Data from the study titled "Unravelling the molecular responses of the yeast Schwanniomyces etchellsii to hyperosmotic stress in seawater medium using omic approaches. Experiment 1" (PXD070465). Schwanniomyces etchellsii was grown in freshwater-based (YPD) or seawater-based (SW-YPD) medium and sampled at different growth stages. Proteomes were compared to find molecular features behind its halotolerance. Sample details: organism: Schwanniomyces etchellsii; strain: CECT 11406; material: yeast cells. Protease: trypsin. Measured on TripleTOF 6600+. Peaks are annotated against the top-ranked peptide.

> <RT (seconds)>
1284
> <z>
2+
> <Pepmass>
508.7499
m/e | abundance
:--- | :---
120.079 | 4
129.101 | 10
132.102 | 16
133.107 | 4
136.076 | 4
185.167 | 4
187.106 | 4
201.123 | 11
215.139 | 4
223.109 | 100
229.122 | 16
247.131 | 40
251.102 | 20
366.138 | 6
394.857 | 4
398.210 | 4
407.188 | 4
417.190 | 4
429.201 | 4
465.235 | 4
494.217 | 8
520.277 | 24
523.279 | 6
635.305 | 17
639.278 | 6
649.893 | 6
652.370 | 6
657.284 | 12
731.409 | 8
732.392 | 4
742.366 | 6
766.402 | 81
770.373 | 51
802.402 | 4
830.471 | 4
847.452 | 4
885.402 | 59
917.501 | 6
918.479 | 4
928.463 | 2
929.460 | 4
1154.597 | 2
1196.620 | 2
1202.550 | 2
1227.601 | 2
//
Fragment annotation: 132.102 y1 +L, 247.131 y2 +D, 523.279 y4 +YI, 766.402 y6 +DK, 929.460 y7 +Y, 465.235 y7^2+, 251.102 b2 +SY, 494.217 b4 +DK, 657.284 b5 +Y, 770.373 b6 +I, 885.402 b7 +D, 229.122 y2-18, 639.278 b5-18, 223.109 a2, 520.277 DKYI internal, 136.076 Y immonium, 133.107 y1 M+1
Assignment: SYDKYIDL, almost certain, 99%
Mods: none; Chemical formula: C47H69N9O16; Calculated monoisotopic mass: 1015.4862 Da; Share of listed intensity explained: 76%; Backbone bonds with an ion: 6 of 7; Order not fixed by the main ion series: D3-K4